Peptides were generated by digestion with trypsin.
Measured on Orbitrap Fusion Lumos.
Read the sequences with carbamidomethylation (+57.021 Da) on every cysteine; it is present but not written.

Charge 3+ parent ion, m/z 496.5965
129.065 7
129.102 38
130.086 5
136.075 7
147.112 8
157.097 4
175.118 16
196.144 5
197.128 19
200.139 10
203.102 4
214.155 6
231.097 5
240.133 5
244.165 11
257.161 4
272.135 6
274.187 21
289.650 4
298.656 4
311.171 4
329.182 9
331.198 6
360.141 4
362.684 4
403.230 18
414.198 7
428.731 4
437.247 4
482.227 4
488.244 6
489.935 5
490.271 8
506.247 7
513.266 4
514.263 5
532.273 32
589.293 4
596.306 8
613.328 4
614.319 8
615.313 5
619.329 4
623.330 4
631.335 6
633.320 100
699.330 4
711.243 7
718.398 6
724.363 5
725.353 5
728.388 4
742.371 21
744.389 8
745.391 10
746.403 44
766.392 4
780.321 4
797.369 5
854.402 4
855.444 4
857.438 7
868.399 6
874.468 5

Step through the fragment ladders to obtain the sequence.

The precursor ion (m/z 496.5965, charge 3+) has a neutral mass of 1486.768 Da.

From the C-terminus, the y series, with water plus one proton (19.018) as its origin:
y1 175.118: +156.100 = R
y2 274.187: +99.069 = V
y3 403.230: +129.043 = E
y4 532.273: +129.043 = E
y5 633.320: +101.047 = T
y6 746.403: +113.083 = L/I
y7 874.468: +128.065 = Q
Delta (MH+ - last y): 613.31 = a stretch of undetermined residues

b series, N-terminal residue first, counted from a proton (1.007):
b2 200.139: +199.132 = a mass that would fit A + K
b3 329.182: +129.043 = E
b5 513.266: +184.084 = a mass that would fit P + S
b6 614.319: +101.053 = T
b7 742.371: +128.052 = Q

That gives [199.132 Da]E[184.084 Da]TQLTEEVR; these steps do not settle the rest. I and L are not distinguished.

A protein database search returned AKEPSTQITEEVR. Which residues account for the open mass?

AK accounts for the 199.132 gap (calc. 199.132).
PS accounts for the 184.084 gap (calc. 184.085).
Its calculated mass is 1486.763 Da, and the precursor gives 1486.768.

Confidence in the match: confident
Ions assigned:
- 175.118: y1
- 274.187: y2
- 403.230: y3
- 532.273: y4
- 633.320: y5
- 746.403: y6
- 874.468: y7
- 200.139: b2
- 329.182: b3
- 513.266: b5
- 614.319: b6
- 742.371: b7
- 257.161: y2-NH3
- 514.263: y4-H2O
- 615.313: y5-H2O
- 728.388: y6-H2O
- 857.438: y7-NH3
- 428.731: y7-H2O^2
- 311.171: b3-H2O
- 596.306: b6-H2O
- 298.656: b6-H2O^2
- 724.363: b7-H2O
- 725.353: b7-NH3
- 362.684: b7-H2O^2
- 744.389: p^2
- 203.102: internal TE-CO
- 231.097: internal TE
- 360.141: internal TEE
- 414.198: internal PSTQ